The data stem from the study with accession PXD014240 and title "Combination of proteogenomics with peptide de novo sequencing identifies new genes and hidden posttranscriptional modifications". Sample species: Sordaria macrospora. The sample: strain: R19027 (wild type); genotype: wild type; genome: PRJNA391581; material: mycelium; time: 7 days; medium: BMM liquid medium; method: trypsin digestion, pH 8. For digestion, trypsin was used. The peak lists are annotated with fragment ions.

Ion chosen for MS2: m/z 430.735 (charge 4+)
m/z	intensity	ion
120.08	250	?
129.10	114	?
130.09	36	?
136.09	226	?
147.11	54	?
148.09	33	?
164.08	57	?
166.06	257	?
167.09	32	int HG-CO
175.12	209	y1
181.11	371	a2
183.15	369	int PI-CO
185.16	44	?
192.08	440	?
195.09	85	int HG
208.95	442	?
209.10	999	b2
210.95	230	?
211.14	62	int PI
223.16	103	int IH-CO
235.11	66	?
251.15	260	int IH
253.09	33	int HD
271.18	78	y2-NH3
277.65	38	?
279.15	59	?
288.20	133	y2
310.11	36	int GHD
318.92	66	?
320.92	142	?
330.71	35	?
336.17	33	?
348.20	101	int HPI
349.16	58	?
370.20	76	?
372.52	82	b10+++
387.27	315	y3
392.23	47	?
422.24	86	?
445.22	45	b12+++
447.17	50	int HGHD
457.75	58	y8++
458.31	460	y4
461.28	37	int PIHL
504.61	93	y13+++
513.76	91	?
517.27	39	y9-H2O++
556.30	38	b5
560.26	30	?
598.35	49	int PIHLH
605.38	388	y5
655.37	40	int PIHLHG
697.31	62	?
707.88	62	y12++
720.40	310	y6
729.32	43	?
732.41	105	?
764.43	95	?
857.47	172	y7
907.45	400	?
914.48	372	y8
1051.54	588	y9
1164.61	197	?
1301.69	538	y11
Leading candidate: AHPIHLHGHDFAVLR
Certainty: 99%
Other possibilities: nothing close
Calculated monoisotopic mass: 1718.9117 Da
Matched intensity: 63%
Protein match: Multicopper oxidase (SMACR_03042, A0A8S8ZTW7)
Position in protein: 602-616
Species: Sordaria macrospora
Specificity: one end was not made by the enzyme
Order taken from the database: A1-H2